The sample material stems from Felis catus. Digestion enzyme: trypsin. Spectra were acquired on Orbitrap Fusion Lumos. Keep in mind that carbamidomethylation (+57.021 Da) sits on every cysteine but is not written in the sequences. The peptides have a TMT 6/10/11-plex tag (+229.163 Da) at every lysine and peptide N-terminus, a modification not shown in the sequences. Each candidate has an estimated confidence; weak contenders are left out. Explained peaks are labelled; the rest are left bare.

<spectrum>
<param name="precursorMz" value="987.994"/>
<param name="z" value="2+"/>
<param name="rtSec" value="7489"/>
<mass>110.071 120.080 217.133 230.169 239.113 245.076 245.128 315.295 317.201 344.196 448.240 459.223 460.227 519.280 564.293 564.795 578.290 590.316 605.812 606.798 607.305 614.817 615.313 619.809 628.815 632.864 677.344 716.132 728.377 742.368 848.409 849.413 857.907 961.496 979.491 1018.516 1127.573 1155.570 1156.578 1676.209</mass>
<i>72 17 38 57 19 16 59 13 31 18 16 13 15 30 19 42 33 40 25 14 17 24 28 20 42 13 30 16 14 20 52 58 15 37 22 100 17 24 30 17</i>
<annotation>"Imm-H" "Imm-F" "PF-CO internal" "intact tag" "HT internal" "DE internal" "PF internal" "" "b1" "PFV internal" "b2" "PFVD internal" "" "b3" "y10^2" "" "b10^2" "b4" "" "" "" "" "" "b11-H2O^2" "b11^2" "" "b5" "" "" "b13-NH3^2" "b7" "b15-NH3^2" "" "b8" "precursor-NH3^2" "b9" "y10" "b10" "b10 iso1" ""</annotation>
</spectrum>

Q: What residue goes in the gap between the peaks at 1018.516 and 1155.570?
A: A difference of 137.054 is observed; it matches histidine (H), residue mass 137.059.

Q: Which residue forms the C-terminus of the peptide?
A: Leucine or isoleucine, L/I.

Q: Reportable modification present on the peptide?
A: No reportable modification.

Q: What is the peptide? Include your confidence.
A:
  SMAASGNLGHTPFVDEL, almost certain

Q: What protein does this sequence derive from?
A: Ubiquinol-cytochrome c reductase core protein 2 (UQCRC2, A0ABI7YQ76), residues 437 to 453.

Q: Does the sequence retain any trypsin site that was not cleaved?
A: Missed sites: 0.